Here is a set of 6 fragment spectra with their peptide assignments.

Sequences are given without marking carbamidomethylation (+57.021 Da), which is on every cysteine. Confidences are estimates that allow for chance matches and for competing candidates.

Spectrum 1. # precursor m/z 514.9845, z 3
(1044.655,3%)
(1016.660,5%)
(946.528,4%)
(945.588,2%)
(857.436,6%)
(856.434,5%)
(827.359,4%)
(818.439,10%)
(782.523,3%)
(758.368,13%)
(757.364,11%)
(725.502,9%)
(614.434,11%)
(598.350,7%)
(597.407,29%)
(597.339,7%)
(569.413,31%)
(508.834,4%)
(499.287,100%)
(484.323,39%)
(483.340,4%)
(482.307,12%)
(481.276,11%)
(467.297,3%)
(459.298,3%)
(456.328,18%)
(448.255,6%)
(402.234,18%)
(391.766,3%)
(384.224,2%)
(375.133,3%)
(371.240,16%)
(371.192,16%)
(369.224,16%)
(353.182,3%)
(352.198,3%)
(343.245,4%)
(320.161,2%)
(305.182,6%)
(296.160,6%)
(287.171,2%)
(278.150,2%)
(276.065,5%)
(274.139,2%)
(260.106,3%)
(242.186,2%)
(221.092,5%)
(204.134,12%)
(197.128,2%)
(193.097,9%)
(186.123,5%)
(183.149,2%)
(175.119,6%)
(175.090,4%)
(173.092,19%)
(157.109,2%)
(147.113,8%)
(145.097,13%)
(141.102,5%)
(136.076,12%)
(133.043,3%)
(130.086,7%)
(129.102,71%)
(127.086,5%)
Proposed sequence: RTIIIKGYVPPTGK
Probability: 99%
Mods: none | Backbone bonds with an ion: 11 of 13 | Order not shown by the fragments: R1-I3
Annotation: y1 (147.113) | y2 (204.134) | y3 (305.182) | y4 (402.234) | y5 (499.287) | y6 (598.350) | y8 (818.439) | y9 (946.528) | b3 (371.240) | b3++ (186.123) | b4 (484.323) | b5 (597.407) | b6 (725.502) | b7 (782.523) | b7++ (391.766) | b8 (945.588) | b9 (1044.655) | y1-H2O (129.102) | y1-NH3 (130.086) | y3-H2O (287.171) | y4-H2O (384.224) | y5-H2O (481.276) | b4-NH3 (467.297) | a3 (343.245) | a4 (456.328) | a5 (569.413) | a9 (1016.660) | int GY-CO (193.097) | int VP (197.128) | int GY (221.092) | int IK (242.186) | int PPT-H2O (278.150) | int PPT (296.160) | int GYV (320.161) | int PPTG (353.182) | int KGYV (448.255) | Y immonium (136.076)

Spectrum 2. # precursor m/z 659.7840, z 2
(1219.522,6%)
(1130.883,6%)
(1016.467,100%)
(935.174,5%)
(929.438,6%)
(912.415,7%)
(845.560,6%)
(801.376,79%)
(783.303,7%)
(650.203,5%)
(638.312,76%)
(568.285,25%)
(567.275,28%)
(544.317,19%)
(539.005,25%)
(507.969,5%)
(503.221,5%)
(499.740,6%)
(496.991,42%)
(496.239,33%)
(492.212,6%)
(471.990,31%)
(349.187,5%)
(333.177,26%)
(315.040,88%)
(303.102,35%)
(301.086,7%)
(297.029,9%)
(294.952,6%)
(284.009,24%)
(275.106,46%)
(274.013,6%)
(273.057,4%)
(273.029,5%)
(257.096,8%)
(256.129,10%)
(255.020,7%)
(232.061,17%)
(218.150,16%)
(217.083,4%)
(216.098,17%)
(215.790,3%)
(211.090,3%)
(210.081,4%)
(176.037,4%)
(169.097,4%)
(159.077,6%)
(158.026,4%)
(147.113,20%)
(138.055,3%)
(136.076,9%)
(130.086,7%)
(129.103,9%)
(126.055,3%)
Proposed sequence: [Carbamyl]-VCSQYAAYGEK
Probability: 90%
Mods: carbamylation on the N-terminus | Backbone bonds with an ion: 8 of 10 | Order not shown by the fragments: V1-C2, G9-E10
Annotation: y1 (147.113) | y3 (333.177) | y4 (496.239) | y5 (567.275) | y6 (638.312) | y7 (801.376) | y8 (929.438) | y9 (1016.467) | y1-H2O (129.103) | y1-NH3 (130.086) | y8-NH3 (912.415) | int SQ (216.098) | Y immonium (136.076)

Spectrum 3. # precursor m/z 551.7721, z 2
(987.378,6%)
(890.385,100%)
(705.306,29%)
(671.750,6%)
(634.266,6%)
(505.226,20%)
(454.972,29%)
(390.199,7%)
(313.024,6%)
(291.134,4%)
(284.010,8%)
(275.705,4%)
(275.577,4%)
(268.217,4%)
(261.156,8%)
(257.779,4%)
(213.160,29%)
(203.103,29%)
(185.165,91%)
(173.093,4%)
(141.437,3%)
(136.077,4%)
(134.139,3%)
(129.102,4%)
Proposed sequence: LVGQAEDENK
Probability: 99%
Mods: none | Backbone bonds with an ion: 6 of 9 | Order not shown by the fragments: L1-V2, G3-Q4, N9-K10
Annotation: y2 (261.156) | y3 (390.199) | y4 (505.226) | y5 (634.266) | y6 (705.306) | y8 (890.385) | b2 (213.160) | y1-H2O (129.102) | a2 (185.165)

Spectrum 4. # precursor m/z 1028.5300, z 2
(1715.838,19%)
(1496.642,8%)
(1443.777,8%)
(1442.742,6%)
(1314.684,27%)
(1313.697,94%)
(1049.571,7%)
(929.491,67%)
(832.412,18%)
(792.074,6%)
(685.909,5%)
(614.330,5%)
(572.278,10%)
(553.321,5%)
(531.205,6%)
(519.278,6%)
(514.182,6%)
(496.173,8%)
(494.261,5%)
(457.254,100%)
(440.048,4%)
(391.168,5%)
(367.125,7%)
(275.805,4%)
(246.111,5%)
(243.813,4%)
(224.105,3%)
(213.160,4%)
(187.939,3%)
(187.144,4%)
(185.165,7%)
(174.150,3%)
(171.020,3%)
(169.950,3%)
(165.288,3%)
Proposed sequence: LVQN[Deamidated]GTEPSSLPFLDPNAR
Probability: 90%
Mods: deamidation on N4 | Backbone bonds with an ion: 7 of 18 | Order not shown by the fragments: L1-V2, N4-T6, P8-L11, P12-L14, P16-R19
Annotation: y4 (457.254) | y5 (572.278) | y8 (929.491) | y12 (1313.697) | y13 (1442.742) | y16 (1715.838) | b2 (213.160) | a2 (185.165)

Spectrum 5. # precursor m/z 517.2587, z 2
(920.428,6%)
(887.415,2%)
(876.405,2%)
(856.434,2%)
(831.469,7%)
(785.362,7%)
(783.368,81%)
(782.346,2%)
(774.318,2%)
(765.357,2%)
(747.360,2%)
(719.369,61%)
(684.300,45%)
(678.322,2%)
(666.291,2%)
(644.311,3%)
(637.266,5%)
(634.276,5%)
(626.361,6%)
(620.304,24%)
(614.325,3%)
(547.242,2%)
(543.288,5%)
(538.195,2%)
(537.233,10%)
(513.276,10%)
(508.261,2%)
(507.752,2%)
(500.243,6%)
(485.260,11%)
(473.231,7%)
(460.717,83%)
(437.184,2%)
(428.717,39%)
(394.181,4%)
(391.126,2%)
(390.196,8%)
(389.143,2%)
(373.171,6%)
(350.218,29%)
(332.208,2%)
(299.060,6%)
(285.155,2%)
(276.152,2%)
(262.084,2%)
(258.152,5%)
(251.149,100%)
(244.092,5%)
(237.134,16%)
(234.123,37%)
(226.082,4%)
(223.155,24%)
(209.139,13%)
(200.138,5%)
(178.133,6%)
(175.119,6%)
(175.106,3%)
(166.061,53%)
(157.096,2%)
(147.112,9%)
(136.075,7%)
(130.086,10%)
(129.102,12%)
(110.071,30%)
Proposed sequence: IHVFM[Oxidation]NEK
Probability: 99%
Mods: oxidation on M5 | Backbone bonds with an ion: 7 of 7 | Order not shown by the fragments: none
Annotation: y1 (147.112) | y2 (276.152) | y3 (390.196) | y4 (537.233) | y5 (684.300) | y6 (783.368) | y7 (920.428) | y7++ (460.717) | b2 (251.149) | b3 (350.218) | y1-H2O (129.102) | y1-NH3 (130.086) | y3-NH3 (373.171) | y4-CH4SO (473.231) | y5-CH4SO (620.304) | y5-H2O (666.291) | y6-CH4SO (719.369) | y6-H2O (765.357) | y7-CH4SO (856.434) | y7-CH4SO++ (428.717) | b3-H2O (332.208) | a2 (223.155) | p-CH4SO++ (485.260) | int HV-CO (209.139) | int NE-H2O (226.082) | int HV (237.134) | int NE (244.092) | int M[Oxidation]N (262.084) | int M[Oxidation]NE (391.126) | int VFM[Oxidation] (394.181) | int FM[Oxidation]NE (538.195) | H immonium (110.071)

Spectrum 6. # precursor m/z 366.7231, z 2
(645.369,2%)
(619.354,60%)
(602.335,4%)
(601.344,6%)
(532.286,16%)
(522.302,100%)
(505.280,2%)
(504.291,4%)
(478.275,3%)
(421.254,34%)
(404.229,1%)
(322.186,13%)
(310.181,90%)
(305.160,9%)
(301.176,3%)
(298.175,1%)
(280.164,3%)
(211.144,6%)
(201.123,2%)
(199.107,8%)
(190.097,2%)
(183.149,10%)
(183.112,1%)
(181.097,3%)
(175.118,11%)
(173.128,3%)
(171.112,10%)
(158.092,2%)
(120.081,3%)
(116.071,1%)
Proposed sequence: LPTVFR
Probability: 99%
Mods: none | Backbone bonds with an ion: 5 of 5 | Order not shown by the fragments: none
Annotation: y1 (175.118) | y2 (322.186) | y3 (421.254) | y4 (522.302) | y5 (619.354) | y5++ (310.181) | b2 (211.144) | y1-NH3 (158.092) | y2-NH3 (305.160) | y3-NH3 (404.229) | y4-H2O (504.291) | y4-NH3 (505.280) | y5-H2O (601.344) | y5-H2O++ (301.176) | a2 (183.149) | int PT-CO (171.112) | int TV-CO (173.128) | int PT-H2O (181.097) | int TV-H2O (183.112) | int PT (199.107) | int TV (201.123) | int PTV-H2O (280.164) | int PTV (298.175) | F immonium (120.081)

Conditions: The material is from Homo sapiens. Protease for the digest: trypsin. Fragment ions were generated by HCD.